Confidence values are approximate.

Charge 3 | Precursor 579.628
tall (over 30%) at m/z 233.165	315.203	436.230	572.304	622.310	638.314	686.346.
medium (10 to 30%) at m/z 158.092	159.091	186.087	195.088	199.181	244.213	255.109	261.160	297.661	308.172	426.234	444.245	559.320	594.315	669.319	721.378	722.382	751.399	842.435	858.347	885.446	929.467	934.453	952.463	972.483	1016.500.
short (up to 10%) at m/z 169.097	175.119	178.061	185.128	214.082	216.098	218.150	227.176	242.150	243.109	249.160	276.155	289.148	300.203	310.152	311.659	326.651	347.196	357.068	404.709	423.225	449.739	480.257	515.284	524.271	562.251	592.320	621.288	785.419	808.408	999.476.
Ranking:
- GHIQWVSSGVNGAEPAK 99%
Modified residues: none | Calculated mass: 1735.8642 Da | From protein: glutamine--tRNA ligase (EHI_062700, C4M1P6) | Taxon: Entamoeba histolytica
What each peak is: imm(W) (159.091); int. PA (169.097); b2 (195.088); y2 (218.150); int. IQ (242.150); int. NGA (243.109); b3 (308.172); b5(2+) (311.659); y3 (315.203); b7(2+) (404.709); y4-18 (426.234); b4 (436.230); y4 (444.245); y5 (515.284); y6 (572.304); a5 (594.315); b5 (622.310); b13-18(2+) (638.314); y7-17 (669.319); y7 (686.346); b6 (721.378); y8 (785.419); b7 (808.408); y9 (842.435); y10 (929.467); b9-18 (934.453); b9 (952.463); y11-17 (999.476); y11 (1016.500)

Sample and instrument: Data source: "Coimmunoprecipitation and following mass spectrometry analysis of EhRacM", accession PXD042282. In terms of species, the sample is from Entamoeba histolytica HM-1:IMSS. Sample details: strain: HM-1:IMSS; material: trophozoites; genotype: HA-EhRacM overexpression; treatment: DSP crosslinking; medium: BIS medium; extract: anti-HA co-immunoprecipitation eluate. Enzyme: trypsin. Instrument | Orbitrap Fusion Lumos.